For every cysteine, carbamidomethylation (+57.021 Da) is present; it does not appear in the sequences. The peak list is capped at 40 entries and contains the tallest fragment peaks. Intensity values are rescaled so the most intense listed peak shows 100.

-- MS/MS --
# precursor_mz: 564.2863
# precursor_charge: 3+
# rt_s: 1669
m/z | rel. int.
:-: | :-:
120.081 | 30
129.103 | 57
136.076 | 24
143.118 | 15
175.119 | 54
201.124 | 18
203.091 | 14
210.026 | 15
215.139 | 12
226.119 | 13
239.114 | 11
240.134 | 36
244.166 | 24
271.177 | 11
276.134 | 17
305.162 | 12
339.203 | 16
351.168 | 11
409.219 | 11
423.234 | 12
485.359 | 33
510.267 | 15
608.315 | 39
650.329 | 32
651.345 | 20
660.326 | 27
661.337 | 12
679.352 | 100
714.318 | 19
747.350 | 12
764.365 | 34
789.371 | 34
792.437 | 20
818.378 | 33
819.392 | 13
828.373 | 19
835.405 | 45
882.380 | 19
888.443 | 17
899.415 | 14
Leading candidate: AVTHAQAIANGM(ox)SFTR (0.99)
Mods: oxidation on M12
Mass error: +6.7 ppm
Share of listed intensity explained: 56%
Bonds covered: 9 of 15
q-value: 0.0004
Neutral mass: 1689.837 Da
Fragment assignments:
  175.119 y1
  423.234 y3
  510.267 y4
  714.318 y6
  828.373 y7
  899.415 y8
  409.219 b4
  608.315 b6
  679.352 b7
  792.437 b8
  650.329 y6-CH4SO
  764.365 y7-CH4SO
  835.405 y8-CH4SO
  882.380 y8-NH3
  661.337 b7-H2O
  143.118 a2
  244.166 a3
  201.124 internal VT
  239.114 internal TH
  120.081 imm F

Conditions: Proteins were proteolysed with trypsin. Fragment spectra were generated by HCD and measured on Q Exactive HF.